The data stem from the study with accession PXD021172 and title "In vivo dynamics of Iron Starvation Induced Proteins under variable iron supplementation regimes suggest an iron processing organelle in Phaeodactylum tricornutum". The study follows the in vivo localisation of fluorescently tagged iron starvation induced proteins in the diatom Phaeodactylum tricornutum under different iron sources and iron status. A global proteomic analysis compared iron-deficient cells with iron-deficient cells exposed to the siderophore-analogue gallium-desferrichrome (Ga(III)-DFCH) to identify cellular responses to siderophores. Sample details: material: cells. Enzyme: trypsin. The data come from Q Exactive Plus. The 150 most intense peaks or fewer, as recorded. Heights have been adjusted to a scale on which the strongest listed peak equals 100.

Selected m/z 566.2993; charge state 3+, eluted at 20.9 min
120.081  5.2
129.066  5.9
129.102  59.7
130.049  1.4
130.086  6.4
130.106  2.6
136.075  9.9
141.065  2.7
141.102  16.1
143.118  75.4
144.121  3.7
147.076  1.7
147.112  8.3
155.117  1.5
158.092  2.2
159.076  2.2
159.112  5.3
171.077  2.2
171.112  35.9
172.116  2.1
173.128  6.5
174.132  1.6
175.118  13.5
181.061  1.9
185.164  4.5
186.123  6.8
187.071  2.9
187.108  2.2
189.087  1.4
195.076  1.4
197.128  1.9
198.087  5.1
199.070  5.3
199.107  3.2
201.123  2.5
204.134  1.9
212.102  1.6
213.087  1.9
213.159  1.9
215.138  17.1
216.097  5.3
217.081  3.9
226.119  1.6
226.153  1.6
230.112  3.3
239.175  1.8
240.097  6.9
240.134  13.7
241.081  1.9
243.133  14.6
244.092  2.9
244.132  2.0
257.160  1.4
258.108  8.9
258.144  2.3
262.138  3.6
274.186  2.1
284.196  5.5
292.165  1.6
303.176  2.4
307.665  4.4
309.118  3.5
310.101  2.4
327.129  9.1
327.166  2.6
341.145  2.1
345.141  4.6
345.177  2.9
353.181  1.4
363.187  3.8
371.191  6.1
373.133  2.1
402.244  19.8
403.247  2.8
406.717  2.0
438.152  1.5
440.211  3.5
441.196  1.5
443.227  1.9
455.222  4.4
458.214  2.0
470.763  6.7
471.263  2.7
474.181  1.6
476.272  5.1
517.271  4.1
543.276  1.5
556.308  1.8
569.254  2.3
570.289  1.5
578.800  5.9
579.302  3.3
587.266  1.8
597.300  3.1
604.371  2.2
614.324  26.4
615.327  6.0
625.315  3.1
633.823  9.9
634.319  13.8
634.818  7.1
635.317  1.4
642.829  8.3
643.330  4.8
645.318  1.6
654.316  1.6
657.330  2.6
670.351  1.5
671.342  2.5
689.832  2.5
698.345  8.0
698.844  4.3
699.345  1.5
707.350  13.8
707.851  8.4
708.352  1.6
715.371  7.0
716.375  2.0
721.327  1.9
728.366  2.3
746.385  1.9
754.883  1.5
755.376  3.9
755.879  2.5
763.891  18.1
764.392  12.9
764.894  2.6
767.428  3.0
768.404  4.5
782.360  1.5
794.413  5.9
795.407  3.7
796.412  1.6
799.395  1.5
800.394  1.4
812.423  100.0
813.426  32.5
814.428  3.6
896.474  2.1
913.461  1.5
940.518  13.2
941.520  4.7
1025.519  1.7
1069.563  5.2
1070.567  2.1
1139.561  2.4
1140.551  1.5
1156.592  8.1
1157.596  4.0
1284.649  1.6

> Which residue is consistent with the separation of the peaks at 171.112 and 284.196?
The interval measures 113.084 and matches leucine or isoleucine (L/I), residue mass 113.084.

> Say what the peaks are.
y_1 +R 175.12, y_2 +V 274.19, y_3 +Q 402.24, y_4 +D 517.27, y_5 +P 614.32, y_5 2+ 307.67, y_6 +T 715.37, y_7 +P 812.42, y_7 2+ 406.72, y_8 +K 940.52, y_8 2+ 470.76, y_9 +E 1069.56, y_10 +S 1156.59, y_10 2+ 578.80, y_11 +Q 1284.65, y_11 2+ 642.83, y_12 2+ +E 707.35, y_13 2+ +L 763.89, b_2 +AV 171.11, b_3 +L 284.20, y_1-NH3 158.09, y_2-NH3 257.16, y_5-NH3 597.30, y_6-NH3 698.35, y_7-H2O 794.41, y_10-NH3 1139.56, y_10-NH3 2+ 570.29, y_11-H2O 2+ 633.82, y_11-NH3 2+ 634.32, y_13-H2O 2+ 754.88, y_13-NH3 2+ 755.38, a_2 143.12, int. VL-CO 185.16, int. SE-CO 189.09, int. QS-H2O 198.09, int. SE-H2O 199.07, int. PT 199.11, int. PD 213.09, int. VL 213.16, int. LE-CO 215.14, int. QS 216.10, int. SE 217.08, int. KP 226.15, int. EQ-CO 230.11, int. EQ-H2O 240.10, int. EK-H2O 240.13, int. LE 243.13, int. DQ 244.09, int. EQ 258.11, int. EK 258.14, int. EQS-H2O 327.13, int. SEK-H2O 327.17, int. PDQ 341.15, int. EQS 345.14, int. SEK 345.18, int. LEQ-H2O 353.18, int. LEQ 371.19, int. PDQV 440.21, int. EQSE 474.18, a_2 isotope 144.12, b_2 isotope 172.12, y_3 isotope 403.25, y_8 2+ isotope 471.26, y_10 2+ isotope 579.30, y_5 isotope 615.33, y_11-NH3 2+ isotope 634.82, y_11-NH3 2+ 2nd isotope 635.32, y_11 2+ isotope 643.33, y_6-NH3 isotope 699.35, y_12 2+ isotope 707.85, y_12 2+ 2nd isotope 708.35, y_6 isotope 716.38, y_13-NH3 2+ isotope 755.88, y_13 2+ isotope 764.39, y_13 2+ 2nd isotope 764.89, y_7 isotope 813.43, y_7 2nd isotope 814.43, y_8 isotope 941.52, y_9 isotope 1070.57, y_10 isotope 1157.60

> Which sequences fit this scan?
AVLEQSEKPTPDQVR (99%)

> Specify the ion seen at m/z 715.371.
The peak at m/z 715.371 belongs to y_6, i.e. the last 6 residues (TPDQVR), charge 1+.

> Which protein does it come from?
DUF1995 domain-containing protein (PTTT1_LOCUS54651, A0A8J9SH41), residues 307 to 321.

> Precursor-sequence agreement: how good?
Expected m/z 566.3003; deviation -1.8 ppm.